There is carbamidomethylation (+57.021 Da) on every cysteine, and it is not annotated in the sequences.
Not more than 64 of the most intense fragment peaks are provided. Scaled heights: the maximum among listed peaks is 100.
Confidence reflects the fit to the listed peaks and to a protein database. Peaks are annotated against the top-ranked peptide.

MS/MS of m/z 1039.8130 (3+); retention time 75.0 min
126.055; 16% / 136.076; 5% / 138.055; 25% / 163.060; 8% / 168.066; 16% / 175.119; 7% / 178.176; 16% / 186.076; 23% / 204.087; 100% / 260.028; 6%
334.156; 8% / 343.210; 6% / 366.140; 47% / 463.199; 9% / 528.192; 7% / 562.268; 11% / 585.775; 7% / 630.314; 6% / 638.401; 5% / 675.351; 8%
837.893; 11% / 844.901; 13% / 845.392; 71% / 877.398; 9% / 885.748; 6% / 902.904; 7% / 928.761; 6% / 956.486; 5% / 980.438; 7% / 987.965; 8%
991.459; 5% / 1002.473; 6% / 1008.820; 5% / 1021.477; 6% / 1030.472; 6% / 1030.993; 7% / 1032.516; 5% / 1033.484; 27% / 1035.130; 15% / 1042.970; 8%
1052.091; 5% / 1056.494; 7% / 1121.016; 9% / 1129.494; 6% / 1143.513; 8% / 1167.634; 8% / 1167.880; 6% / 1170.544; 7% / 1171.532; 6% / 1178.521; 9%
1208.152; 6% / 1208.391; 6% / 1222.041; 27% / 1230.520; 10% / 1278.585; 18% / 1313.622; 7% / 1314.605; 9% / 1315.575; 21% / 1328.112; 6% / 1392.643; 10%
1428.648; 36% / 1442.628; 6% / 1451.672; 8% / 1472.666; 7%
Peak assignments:
  136.076 imm(Y)
  175.119 y1
  334.156 b2
  463.199 b3
  562.268 b4
  585.775 y10 2+
  675.351 b5
  845.392 y15 2+
  885.748 y24 3+
  902.904 y16 2+
  928.761 y25 3+
  987.965 y18 2+
  1033.484 y9
  1042.970 b18 2+
  1056.494 y19 2+
  1121.016 y20 2+
  1143.513 b9
  1170.544 y10
  1178.521 y21 2+
  1222.041 y22 2+
  1278.585 y23 2+
  1313.622 b11
  1328.112 y24 2+
  1392.643 y25 2+
  1428.648 b12
Peptide candidates:
#1 FWEVISDEHGIDPTGTYHGDSDLQ[Deamidated]LER | 55%
Observed mass: 3116.417 Da

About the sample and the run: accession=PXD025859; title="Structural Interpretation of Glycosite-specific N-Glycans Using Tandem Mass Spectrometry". Sample details: organism: Mus musculus; material: brain; treatment: sialidase. Protease for the digest: trypsin. Setup: Orbitrap Fusion Lumos, HCD.